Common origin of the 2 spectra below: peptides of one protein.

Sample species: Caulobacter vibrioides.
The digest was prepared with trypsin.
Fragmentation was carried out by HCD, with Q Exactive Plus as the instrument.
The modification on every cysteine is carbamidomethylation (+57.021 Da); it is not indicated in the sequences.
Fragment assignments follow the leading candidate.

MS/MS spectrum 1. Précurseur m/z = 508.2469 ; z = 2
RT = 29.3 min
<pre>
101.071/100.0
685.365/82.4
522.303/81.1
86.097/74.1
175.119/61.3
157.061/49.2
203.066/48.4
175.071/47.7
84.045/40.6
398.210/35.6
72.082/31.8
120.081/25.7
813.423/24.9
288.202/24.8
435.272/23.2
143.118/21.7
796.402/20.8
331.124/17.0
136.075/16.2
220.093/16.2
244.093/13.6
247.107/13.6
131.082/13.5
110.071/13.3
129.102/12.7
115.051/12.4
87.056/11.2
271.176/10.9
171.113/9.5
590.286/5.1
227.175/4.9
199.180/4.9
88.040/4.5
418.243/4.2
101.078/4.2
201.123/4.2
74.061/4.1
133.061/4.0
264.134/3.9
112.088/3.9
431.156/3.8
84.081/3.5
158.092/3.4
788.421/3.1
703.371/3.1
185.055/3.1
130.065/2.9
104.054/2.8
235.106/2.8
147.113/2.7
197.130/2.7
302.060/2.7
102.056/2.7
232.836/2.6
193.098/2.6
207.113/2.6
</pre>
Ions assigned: 101.071 (immonium Q) | 685.365 (y5) | 522.303 (y4) | 86.097 (immonium L/I) | 175.119 (y1) | 203.066 (b2) | 175.071 (a2) | 84.045 (immonium Q-NH3) | 398.210 (y6-H2O(2+)) | 120.081 (immonium F) | 813.423 (y6) | 288.202 (y2) | 435.272 (y3) | 796.402 (y6-NH3) | 331.124 (b3) | 136.075 (immonium Y) | 244.093 (internal DQ) | 271.176 (y2-NH3) | 88.040 (immonium D) | 418.243 (y3-NH3) | 112.088 (immonium R-NH3) | 158.092 (y1-NH3) | 185.055 (b2-H2O) | 235.106 (internal SF) | 207.113 (internal SF-CO)
Putative peptide: SDQYSFIR (confident, 99%)

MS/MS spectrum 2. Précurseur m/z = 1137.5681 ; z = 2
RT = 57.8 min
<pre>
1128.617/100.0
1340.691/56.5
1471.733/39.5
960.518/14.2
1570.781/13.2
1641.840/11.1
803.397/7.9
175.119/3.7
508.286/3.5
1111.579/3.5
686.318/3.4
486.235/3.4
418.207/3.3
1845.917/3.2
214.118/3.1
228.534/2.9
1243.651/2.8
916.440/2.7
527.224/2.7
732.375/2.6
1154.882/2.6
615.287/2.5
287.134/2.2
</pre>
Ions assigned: 1128.617 (y10) | 1340.691 (y12) | 1471.733 (y13) | 960.518 (y8) | 1570.781 (y14) | 1641.840 (y15) | 803.397 (b9) | 175.119 (y1) | 508.286 (y4) | 1111.579 (y10-NH3) | 686.318 (b8-H2O) | 486.235 (b6) | 1845.917 (y17) | 214.118 (b3) | 1243.651 (y11) | 916.440 (b10-H2O) | 615.287 (b7-H2O) | 287.134 (internal ASQ)
Putative peptide: AAASQGFAVMPDPAPNQLSFVR (confident, 99%)

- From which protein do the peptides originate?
  M28-family zinc peptidase (CCNA_02662, A0A0H3CB63).

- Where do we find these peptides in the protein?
  AAASQGFAVMPDPAPNQLSFVR (423-444), SDQYSFIR (445-452).

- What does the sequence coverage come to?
  The protein has 534 residues and they cover 30 of them (6%).